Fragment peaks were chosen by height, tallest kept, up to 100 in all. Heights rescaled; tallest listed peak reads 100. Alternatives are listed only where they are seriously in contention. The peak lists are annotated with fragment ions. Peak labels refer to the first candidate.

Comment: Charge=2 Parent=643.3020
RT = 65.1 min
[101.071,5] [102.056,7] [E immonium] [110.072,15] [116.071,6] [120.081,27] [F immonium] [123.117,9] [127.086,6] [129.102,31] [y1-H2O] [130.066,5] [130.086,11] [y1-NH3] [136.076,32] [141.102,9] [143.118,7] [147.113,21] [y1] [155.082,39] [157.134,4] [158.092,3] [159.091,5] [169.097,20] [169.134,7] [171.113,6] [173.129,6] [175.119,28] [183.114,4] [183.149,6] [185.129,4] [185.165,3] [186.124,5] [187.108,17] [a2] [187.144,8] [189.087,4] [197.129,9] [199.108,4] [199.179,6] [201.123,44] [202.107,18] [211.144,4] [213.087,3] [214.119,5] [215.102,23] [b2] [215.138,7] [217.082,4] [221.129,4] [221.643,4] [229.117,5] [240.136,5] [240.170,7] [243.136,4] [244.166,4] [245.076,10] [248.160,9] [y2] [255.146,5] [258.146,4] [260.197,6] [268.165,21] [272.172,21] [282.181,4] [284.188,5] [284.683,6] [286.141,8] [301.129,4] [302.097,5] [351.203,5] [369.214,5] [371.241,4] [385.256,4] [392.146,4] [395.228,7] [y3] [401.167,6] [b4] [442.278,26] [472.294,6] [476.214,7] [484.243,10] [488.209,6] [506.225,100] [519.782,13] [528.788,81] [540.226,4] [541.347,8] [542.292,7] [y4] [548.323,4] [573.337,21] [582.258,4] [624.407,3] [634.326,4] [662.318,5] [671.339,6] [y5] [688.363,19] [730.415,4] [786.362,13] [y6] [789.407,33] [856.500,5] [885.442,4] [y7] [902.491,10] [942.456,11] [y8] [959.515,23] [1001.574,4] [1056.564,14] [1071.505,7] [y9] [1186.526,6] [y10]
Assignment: VDEGVDEFFTK
Conf.: very strong
Modified residues: none | Formula: C58H84N12O21 | Monoisotopic mass: 1284.5874 Da | Precursor error: +1.6 ppm | Backbone bonds with an ion: 10 of 10 | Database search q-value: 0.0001
Likely interfering peptide: STPAITLENPDIKYPLR (3+, m/z 643.36): y1 175.119, b2 189.087, b3 286.141, y3 385.256, y4 548.323, y8 1001.574

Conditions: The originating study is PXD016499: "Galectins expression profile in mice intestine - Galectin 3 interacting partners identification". Species of origin: Mus musculus. Sample conditions: strain: C57BL/6; material: jejunum enterocytes. The digesting enzyme was trypsin. These are HCD spectra.